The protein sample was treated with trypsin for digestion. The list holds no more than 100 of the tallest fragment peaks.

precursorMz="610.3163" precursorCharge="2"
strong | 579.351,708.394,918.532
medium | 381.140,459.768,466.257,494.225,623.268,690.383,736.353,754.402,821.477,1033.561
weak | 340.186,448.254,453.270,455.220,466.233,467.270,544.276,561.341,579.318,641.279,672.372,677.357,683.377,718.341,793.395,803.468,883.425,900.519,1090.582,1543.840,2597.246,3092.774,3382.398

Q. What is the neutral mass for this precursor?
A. The m/z less the proton mass (1.00728), all multiplied by 2, is 1218.618 Da.

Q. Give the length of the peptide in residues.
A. Peptide length = 11 residues.

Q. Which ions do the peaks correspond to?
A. y5 at 579.351 | y6 at 708.394 | y7 at 821.477 | y8 at 918.532 | y8++ at 459.768 | y9 at 1033.561 | y10 at 1090.582 | b6 at 641.279 | y4-H2O at 448.254 | y5-H2O at 561.341 | y6-H2O at 690.383 | y7-H2O at 803.468 | y8-H2O at 900.519 | b4-H2O at 381.140 | b5-H2O at 494.225 | b6-H2O at 623.268 | b7-H2O at 736.353 | b8-H2O at 883.425 | int. PLE at 340.186 | int. PLEI at 453.270

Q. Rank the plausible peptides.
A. EGDPLEIFTAK - high

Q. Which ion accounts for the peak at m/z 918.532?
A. m/z 918.532 is assigned as y8, that is, the last 8 residues (PLEIFTAK), charge 1+.

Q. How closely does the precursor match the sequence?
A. The m/z calculates to 610.3139, so the error is +4.0 ppm.

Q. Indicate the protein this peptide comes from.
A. Stage V sporulation protein T (spoVT, Q180Z9), residues 30 to 40.